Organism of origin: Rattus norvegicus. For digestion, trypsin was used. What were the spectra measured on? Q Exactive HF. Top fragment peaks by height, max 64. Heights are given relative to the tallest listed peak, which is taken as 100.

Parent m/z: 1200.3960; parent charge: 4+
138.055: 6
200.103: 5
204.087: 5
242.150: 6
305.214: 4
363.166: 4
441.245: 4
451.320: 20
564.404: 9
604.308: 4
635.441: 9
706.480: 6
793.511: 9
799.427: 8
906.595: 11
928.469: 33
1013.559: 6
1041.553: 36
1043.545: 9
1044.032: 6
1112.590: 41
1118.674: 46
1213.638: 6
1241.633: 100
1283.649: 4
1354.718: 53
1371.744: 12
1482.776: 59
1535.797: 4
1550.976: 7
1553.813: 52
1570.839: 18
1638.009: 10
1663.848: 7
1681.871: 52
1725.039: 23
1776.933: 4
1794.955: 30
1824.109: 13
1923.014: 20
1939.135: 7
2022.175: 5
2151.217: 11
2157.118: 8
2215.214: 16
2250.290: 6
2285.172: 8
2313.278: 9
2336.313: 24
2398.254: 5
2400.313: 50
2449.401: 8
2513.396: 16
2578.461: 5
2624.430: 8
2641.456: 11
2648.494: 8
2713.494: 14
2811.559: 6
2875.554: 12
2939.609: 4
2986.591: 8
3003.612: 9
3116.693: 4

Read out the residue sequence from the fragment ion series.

At charge 4+, a precursor m/z of 1200.3960 gives a neutral mass of 4797.555 Da.

y ladder (C-terminus first), start = water + proton (19.018):
y1 451.320: +432.302 = K(+304.21)
y2 564.404: +113.084 = L/I
y3 635.441: +71.037 = A
y4 706.480: +71.039 = A
y5 793.511: +87.031 = S
y6 906.595: +113.084 = L/I
y8 1118.674: +212.079 = possibly D + P
y9 1550.976: +432.302 = K(+304.21)
y10 1638.009: +87.033 = S
y11 1725.039: +87.030 = S
y12 1824.109: +99.070 = V
y13 1939.135: +115.026 = D
y15 2215.214: +276.079 = possibly E + M(+15.99)
y ion 2713.494: +498.280 = an open gap
End of the y ladder to MH+: 2085.07 = an open gap

Starting from a proton (1.007), the b series reads from the N-terminus:
b ion 799.427: +798.420 = an open gap
b ion 928.469: +129.042 = E
b ion 1041.553: +113.084 = L/I
b ion 1112.590: +71.037 = A
b ion 1241.633: +129.043 = E
b ion 1354.718: +113.085 = L/I
b ion 1482.776: +128.058 = Q
b ion 1553.813: +71.037 = A
b ion 1681.871: +128.058 = Q
b ion 1794.955: +113.084 = L/I
b ion 1923.014: +128.059 = Q
b ion 2157.118: +234.104 = possibly A + Y, or F + S, or H + P
b ion 2285.172: +128.054 = Q
b ion 2398.254: +113.082 = L/I

From b 1923.014, y 2713.494 and the neutral mass: 163.06 = Y
From b 2157.118, y 2713.494 and the neutral mass: 71.04 = A
From b 2398.254, y 2215.214 and the neutral mass: 186.10 = possibly S + V

Partial sequence: <gap 798.420>ELAELQAQLQYAQL<gap 186.10><gap 276.079>DVSSK[+304.2071]<gap 212.079>LSAALK[+304.2071]. I and L are not distinguished.

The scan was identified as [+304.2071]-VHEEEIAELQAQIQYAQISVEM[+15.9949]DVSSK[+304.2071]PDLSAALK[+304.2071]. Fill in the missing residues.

798.420 Da is [+304.2071]-VHEE, whose residues add up to 798.420.
186.10 Da is SV, whose residues add up to 186.100.
276.079 Da is EM[+15.9949], whose residues add up to 276.078.
212.079 Da is PD, whose residues add up to 212.080.
Whole peptide: calculated 4797.557 Da, measured 4797.555.

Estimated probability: 0.99
Assigned peaks: 1241.633 b8, 1482.776 b10, 1354.718 b9, 1681.871 b12, 1553.813 b11, 1118.674 y8, 1112.590 b7, 1041.553 b6, 928.469 b5, 1794.955 b13, 1725.039 y11, 1923.014 b14, 451.320 y1, 2215.214 y15, 2713.494 y20, 1824.109 y12, 2151.217 y15-CH4SO, 906.595 y6, 1638.009 y10, 793.511 y5, 564.404 y2, 635.441 y3, 1043.545 b15++, 2157.118 b16, 2986.591 y22-H2O, 2285.172 b17, 2624.430 y19-H2O, 799.427 b4, 1939.135 y13, 1550.976 y9, 1663.848 b12-H2O, 1013.559 a6, 242.150 internal-LQ, 706.480 y4, 1213.638 a8, 2250.290 y16-CH4SO, 2022.175 y14-CH4SO, 2578.461 y19-CH4SO, 2398.254 b18, 200.103 internal-QA, 363.166 internal-QYA, 441.245 internal-LQAQ, 1535.797 b11-H2O, 1776.933 b13-H2O, 305.214 tag ion